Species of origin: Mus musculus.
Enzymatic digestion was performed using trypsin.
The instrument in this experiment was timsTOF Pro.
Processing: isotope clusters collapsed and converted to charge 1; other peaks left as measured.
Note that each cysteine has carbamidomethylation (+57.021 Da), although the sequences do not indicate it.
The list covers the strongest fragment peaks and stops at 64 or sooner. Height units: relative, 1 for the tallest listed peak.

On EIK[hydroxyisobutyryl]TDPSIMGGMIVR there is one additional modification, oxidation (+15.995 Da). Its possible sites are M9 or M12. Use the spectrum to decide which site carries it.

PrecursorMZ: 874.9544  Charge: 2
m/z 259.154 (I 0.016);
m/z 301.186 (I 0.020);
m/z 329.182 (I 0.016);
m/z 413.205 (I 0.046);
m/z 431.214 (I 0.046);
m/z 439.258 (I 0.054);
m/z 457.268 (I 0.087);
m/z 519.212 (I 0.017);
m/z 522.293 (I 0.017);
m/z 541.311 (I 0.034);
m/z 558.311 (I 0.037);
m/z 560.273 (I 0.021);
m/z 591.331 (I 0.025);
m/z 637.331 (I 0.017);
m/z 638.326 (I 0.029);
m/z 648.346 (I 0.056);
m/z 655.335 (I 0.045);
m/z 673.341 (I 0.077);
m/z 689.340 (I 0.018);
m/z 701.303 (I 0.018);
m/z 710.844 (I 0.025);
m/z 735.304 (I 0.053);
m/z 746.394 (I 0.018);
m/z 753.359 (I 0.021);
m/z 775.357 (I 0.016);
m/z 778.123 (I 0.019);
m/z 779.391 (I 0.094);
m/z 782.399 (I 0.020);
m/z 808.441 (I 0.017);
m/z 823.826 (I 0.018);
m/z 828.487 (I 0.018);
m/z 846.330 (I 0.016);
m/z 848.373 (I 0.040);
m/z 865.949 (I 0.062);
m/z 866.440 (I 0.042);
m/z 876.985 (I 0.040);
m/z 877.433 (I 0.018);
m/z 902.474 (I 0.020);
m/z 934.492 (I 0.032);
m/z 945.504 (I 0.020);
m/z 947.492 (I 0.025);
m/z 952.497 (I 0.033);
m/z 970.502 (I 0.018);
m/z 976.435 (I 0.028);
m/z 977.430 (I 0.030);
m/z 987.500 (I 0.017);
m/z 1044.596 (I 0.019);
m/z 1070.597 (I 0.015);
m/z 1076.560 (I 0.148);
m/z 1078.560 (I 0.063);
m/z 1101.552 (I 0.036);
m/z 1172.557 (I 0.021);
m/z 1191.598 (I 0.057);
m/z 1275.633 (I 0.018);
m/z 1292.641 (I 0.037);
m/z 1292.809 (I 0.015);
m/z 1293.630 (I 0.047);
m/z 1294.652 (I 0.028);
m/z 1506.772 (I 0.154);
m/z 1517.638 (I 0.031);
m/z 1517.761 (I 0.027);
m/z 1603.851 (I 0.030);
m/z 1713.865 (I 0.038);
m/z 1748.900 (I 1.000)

The modification is on M12: EIK[hydroxyisobutyryl]TDPSIMGGM[Oxidation]IVR. y5 at 591.331, y6 at 648.346 and b9 at 1101.552 can be matched with the modification on M12, but not with it on M9.

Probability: 0.90
Fragment annotation:
  591.331 y5
  648.346 y6
  779.391 y7
  1076.560 y10
  1191.598 y11
  1292.641 y12
  1506.772 y13
  457.268 b3
  558.311 b4
  673.341 b5
  970.502 b8
  1101.552 b9
  439.258 b3-18
  655.335 b5-18
  753.359 b6-17
  952.497 b8-18
  865.949 parent-18^2
  866.440 parent-17^2
  1748.900 parent
  413.205 int(DPSI)
  431.214 int(K[hydroxyisobutyryl]TD)